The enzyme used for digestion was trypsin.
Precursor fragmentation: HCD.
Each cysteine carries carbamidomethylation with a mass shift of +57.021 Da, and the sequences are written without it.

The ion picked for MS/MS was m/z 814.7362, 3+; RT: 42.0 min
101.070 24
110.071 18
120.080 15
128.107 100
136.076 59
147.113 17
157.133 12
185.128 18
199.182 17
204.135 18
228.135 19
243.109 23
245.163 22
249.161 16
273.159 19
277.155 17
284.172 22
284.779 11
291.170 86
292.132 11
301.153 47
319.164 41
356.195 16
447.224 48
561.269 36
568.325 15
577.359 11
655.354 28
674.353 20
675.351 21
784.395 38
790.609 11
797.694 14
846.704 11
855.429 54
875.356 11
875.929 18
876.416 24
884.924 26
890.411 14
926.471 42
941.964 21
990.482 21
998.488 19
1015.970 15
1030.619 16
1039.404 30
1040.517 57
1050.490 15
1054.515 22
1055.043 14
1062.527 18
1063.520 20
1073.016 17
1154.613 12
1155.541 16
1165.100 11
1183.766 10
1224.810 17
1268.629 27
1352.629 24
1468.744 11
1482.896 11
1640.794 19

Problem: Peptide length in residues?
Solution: Residues: 22.

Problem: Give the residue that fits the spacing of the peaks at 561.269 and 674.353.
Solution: The distance between the peaks is 113.084, which fits the residue mass of leucine or isoleucine (L/I), 113.084.

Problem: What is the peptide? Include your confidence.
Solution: (ac)-IYQNIQDGSLDLNAAESGVQHK
Certainty: 99%

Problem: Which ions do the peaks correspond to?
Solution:
147.113 y1
284.172 y2
568.325 y5
655.354 y6
784.395 y7
855.429 y8
926.471 y9
1040.517 y10
1268.629 y12
1468.744 y14
1640.794 y16
884.924 y17^2
998.488 y19^2
1062.527 y20^2
319.164 b2
447.224 b3
561.269 b4
674.353 b5
875.929 y17-18^2
876.416 y17-17^2
301.153 b2-18
128.107 a1
291.170 a2
228.135 int NI
243.109 int QN
292.132 int YQ
356.195 int QNI
101.070 Q immonium
110.071 H immonium
136.076 Y immonium